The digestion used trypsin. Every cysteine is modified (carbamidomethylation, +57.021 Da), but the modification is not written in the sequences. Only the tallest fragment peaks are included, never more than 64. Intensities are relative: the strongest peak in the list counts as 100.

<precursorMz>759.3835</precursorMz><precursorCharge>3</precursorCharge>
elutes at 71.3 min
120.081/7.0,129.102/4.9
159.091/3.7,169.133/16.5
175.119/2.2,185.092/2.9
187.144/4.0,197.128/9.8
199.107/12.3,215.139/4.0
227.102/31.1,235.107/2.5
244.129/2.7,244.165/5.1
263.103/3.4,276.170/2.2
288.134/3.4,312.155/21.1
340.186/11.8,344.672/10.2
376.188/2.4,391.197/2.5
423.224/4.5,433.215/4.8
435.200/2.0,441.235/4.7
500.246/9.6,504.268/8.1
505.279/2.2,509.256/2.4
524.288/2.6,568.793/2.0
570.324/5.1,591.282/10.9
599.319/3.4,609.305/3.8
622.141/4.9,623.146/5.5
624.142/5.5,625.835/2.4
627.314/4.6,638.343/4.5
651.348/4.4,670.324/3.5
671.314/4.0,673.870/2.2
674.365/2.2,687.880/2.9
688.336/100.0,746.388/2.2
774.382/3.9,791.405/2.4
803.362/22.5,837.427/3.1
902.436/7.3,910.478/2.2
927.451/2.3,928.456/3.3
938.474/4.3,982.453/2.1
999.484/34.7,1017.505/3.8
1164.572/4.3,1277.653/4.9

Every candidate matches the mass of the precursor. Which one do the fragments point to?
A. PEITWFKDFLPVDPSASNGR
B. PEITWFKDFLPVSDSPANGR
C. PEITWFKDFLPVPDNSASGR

The peptide is PEITWFKDFLPVDPSASNGR (A). How many b and y ions does each candidate match? 18 for A, 14 for B and 15 for C.

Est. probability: 0.99
Marked peaks:
175.12 → y1
433.22 → y4
591.28 → y6
688.34 → y7
344.67 → y7++
803.36 → y8
902.44 → y9
999.48 → y10
500.25 → y10++
227.10 → b2
340.19 → b3
441.24 → b4
627.31 → b5
774.38 → b6
1017.51 → b8
509.26 → b8++
1164.57 → b9
1277.65 → b10
670.32 → y7-H2O
671.31 → y7-NH3
982.45 → y10-NH3
423.22 → b4-H2O
609.31 → b5-H2O
199.11 → a2
599.32 → a5
746.39 → a6
169.13 → internal PV-CO
185.09 → internal PS
187.14 → internal IT-CO
197.13 → internal PV
215.14 → internal IT
235.11 → internal DF-CO
244.13 → internal KD
263.10 → internal DF
276.17 → internal FK
288.13 → internal TW
312.16 → internal PVD
376.19 → internal DFL
391.20 → internal FKD
435.20 → internal TWF
120.08 → imm F
159.09 → imm W